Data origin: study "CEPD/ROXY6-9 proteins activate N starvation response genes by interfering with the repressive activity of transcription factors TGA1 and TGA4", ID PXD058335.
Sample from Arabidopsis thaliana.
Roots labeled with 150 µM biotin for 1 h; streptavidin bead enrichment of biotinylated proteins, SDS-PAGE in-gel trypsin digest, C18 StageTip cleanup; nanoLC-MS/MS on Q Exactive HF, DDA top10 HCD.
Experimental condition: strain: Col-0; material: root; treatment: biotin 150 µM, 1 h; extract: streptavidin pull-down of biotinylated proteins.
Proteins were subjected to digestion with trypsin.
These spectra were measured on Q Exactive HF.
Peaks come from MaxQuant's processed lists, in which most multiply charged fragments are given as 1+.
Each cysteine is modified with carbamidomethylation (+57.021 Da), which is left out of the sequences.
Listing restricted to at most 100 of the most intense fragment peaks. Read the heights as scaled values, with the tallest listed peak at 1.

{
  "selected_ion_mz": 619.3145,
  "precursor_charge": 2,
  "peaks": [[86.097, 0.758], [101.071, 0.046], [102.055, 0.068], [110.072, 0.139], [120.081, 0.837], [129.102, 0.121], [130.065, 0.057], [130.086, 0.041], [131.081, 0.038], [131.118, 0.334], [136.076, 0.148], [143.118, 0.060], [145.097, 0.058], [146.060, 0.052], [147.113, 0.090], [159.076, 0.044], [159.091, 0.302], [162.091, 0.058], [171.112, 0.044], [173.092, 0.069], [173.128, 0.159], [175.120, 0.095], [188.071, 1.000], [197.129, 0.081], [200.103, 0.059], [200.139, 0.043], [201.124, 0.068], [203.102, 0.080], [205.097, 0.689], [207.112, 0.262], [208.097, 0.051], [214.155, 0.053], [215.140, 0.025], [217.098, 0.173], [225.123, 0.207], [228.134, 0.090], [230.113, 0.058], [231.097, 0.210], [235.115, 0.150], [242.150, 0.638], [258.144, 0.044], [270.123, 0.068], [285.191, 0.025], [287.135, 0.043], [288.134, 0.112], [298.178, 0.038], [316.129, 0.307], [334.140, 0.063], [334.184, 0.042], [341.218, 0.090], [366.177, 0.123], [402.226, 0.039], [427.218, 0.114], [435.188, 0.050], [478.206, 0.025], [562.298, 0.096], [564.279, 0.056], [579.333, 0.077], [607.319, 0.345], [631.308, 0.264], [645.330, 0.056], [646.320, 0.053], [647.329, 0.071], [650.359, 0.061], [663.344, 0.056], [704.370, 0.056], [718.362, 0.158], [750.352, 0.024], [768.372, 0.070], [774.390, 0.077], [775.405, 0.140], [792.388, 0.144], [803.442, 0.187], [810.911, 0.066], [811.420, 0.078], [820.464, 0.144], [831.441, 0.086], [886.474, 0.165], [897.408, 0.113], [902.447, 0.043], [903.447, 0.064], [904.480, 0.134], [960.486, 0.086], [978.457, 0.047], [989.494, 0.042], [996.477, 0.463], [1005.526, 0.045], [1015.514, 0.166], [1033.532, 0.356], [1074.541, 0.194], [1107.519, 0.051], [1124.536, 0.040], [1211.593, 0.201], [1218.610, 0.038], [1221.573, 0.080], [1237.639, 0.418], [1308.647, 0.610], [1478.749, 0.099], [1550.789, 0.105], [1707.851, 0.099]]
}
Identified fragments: 205.097 = y1, 334.140 = y2, 435.188 = y3, 631.308 = y5, 768.372 = y6, 897.408 = y7, 996.477 = y8, 1124.536 = y9, 242.150 = b2, 341.218 = b3, 607.319 = b5, 704.370 = b6, 803.442 = b7, 402.226 = b7++, 904.480 = b8, 1033.532 = b9, 316.129 = y2-H2O, 750.352 = y6-H2O, 1107.519 = y9-NH3, 225.123 = b2-NH3, 886.474 = b8-H2O, 1015.514 = b9-H2O, 214.155 = a2, 298.178 = PVT internal, 334.184 = HPV internal, 366.177 = VEH internal, 427.218 = PVTE internal, 86.097 = immonium L/I, 101.071 = immonium Q, 102.055 = immonium E, 110.072 = immonium H, 159.091 = immonium W
Possible peptides:
  LQVEHPVTEW - 99%
Modified residues: none; Calculated monoisotopic mass: 1236.6139 Da; Mass error: +0.5 ppm; Share of listed intensity explained: 42%; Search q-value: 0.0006; Residues whose order the peaks leave open: none